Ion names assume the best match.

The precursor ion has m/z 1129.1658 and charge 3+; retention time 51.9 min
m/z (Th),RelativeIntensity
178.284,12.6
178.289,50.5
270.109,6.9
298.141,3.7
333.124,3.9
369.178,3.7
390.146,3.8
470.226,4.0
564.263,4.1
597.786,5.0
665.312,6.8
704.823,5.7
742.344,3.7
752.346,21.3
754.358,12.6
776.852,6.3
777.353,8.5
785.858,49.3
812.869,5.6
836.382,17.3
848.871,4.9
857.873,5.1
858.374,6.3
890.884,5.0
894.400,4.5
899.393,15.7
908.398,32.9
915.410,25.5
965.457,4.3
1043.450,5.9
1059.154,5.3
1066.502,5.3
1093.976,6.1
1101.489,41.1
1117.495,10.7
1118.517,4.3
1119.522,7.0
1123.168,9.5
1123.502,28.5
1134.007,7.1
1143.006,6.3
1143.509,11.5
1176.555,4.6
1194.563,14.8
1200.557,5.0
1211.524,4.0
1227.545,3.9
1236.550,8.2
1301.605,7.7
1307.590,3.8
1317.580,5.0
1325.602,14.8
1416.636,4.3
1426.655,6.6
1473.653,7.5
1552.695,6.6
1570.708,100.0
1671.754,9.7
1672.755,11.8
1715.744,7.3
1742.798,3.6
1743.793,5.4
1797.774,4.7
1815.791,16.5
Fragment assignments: internal PGD 270.11, internal C[Carbamidomethyl]AT 333.12, internal TGC[Carbamidomethyl]A 390.15, internal PGDTV 470.23, y5 564.26, b11^2 597.79, y6 665.31, b13-H2O^2 704.82, b14^2 742.34, y7 752.35, b6 754.36, y14-H2O^2 776.85, y14-H2O^2 iso1 777.35, y14^2 785.86, y15^2 836.38, b16-H2O^2 848.87, b16^2 857.87, b16^2 iso1 858.37, b17-H2O^2 899.39, b17^2 908.40, y8 915.41, b8 965.46, b9 1066.50, y9 1101.49, parent-H2O^3 1123.17, parent-H2O^3 iso1 1123.50, b22-H2O^2 1134.01, b22^2 1143.01, b22^2 iso1 1143.51, b11-H2O 1176.56, b11 1194.56, y10 1200.56, b23-NH3^2 1227.55, y11 1301.61, b12-H2O 1307.59, b24^2 1317.58, b12 1325.60, y12 1416.64, b13 1426.66, y13 1473.65, y14-H2O 1552.70, y14 1570.71, y15 1671.75, y15 iso1 1672.76, y16 1742.80, y16 iso1 1743.79, b17-H2O 1797.77, b17 1815.79
Ranked matches:
1) ELTLHC[Carbamidomethyl]PNTGAMTGC[Carbamidomethyl]ATPGDTVWYSTSDNTK (99%)
Mods: carbamidomethylation on C6 and carbamidomethylation on C15
Molecular formula: C141H217N39O52S3
Calculated monoisotopic mass: 3384.4697 Da
Share of listed intensity explained: 81%
Bond coverage: 19 of 30
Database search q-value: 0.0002
Protein's organism: Escherichia coli
Precursor neutral mass: 3384.476 Da
Order taken from the database: E1-C6, P7-N8, G10-A11, S27-K31

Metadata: Sample organism: Escherichia coli. Proteolysis was carried out with trypsin. Acquired on Orbitrap Fusion Lumos with HCD.